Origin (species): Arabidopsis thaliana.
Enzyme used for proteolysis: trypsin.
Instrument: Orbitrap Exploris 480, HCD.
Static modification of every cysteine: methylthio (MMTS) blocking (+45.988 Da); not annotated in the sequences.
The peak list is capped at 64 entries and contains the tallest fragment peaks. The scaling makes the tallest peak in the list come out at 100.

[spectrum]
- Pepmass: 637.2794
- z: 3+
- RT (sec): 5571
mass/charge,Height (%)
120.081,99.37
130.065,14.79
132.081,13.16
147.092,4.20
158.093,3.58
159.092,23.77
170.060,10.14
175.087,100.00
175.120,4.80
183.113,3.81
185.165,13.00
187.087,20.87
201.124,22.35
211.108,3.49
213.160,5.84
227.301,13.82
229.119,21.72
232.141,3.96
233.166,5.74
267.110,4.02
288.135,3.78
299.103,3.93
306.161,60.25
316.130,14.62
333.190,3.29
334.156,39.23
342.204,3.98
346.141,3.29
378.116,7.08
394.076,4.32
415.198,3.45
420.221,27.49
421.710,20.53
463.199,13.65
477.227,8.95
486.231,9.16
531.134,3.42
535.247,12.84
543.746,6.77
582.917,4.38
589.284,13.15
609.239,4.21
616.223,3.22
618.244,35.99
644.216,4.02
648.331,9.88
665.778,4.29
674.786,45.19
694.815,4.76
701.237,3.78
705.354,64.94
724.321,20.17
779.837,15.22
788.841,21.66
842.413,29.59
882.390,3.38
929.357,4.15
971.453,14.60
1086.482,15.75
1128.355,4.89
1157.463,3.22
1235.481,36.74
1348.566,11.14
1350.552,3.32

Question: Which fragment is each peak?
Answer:
* 175.120 = y1 +R
* 232.141 = y2 +G
* 333.190 = y3 +T
* 420.221 = y4 +S
* 535.247 = y5 +D
* 648.331 = y6 +I
* 705.354 = y7 +G
* 842.413 = y8 +H
* 421.710 = y8^2+
* 971.453 = y9 +E
* 486.231 = y9^2+
* 1086.482 = y10 +D
* 543.746 = y10^2+
* 1235.481 = y11 +C
* 618.244 = y11^2+
* 1348.566 = y12 +I
* 674.786 = y12^2+
* 724.321 = y13^2+ +V
* 788.841 = y14^2+ +E
* 334.156 = b2 +FW
* 463.199 = b3 +E
* 158.093 = y1-NH3
* 477.227 = y9-H2O^2+
* 609.239 = y11-H2O^2+
* 665.778 = y12-H2O^2+
* 779.837 = y14-H2O^2+
* 306.161 = a2
* 185.165 = internal-VI-CO
* 201.124 = internal-EV-CO
* 211.108 = internal-EV-H2O
* 213.160 = internal-VI
* 229.119 = internal-EV
* 267.110 = internal-EH
* 288.135 = internal-WE-CO
* 316.130 = internal-WE
* 342.204 = internal-EVI
* 378.116 = internal-ICD
* 394.076 = internal-CDE
* 415.198 = internal-WEV
* 531.134 = internal-CDEH
* 120.081 = Imm-F
* 159.092 = Imm-W

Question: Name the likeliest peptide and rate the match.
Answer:
1) FWEVICDEHGIDSTGR [99%]

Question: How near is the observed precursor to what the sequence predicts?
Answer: Theoretical m/z = 637.2784, thus error = +1.5 ppm.

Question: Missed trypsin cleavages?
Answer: Zero.

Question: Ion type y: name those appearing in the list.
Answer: y1, y2, y3, y4, y5, y6, y7, y8, y9, y10, y11, y12, y13 and y14.

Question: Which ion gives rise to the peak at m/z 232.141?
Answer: The identity of the m/z 232.141 peak is y2: the last 2 residues (GR), charge 1+.